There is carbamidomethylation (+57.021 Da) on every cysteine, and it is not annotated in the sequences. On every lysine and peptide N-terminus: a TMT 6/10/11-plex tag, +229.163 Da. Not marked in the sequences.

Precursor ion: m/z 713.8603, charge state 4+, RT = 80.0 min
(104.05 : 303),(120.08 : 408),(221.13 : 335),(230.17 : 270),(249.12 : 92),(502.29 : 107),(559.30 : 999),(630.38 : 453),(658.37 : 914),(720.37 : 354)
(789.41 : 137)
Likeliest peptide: AGSNVMQTFTFYASDDKLENR [fairly high, 90%]
Modified residues: only the fixed ones; Molecular formula: C119[13C]8H196N30[15N]2O40S; Monoisotopic mass: 2851.4216 Da; Intensity explained: 100%; Protein match: Betaine--homocysteine S-methyltransferase 1 (bhmt, Q32LQ4); Organism: Danio rerio; Order not fixed by the main ion series: A1-N4, Q7-F11, Y12-D15, D16-R21
Assigned peaks: 104.05 [Imm-M]; 120.08 [Imm-F]; 221.13 [TF-28 internal]; 230.17 [tag ion]; 249.12 [TF internal]; 502.29 [y6^2+]; 559.30 [b4]; 630.38 [a5]; 658.37 [b5]; 720.37 [y10^2+]; 789.41 [b6]

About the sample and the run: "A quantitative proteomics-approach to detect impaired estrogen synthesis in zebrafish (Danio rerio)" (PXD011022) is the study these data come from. Sample: Danio rerio. The sample: material: testis; time: 21 days exposure. Digestion enzyme: trypsin. Instrument used: Q Exactive.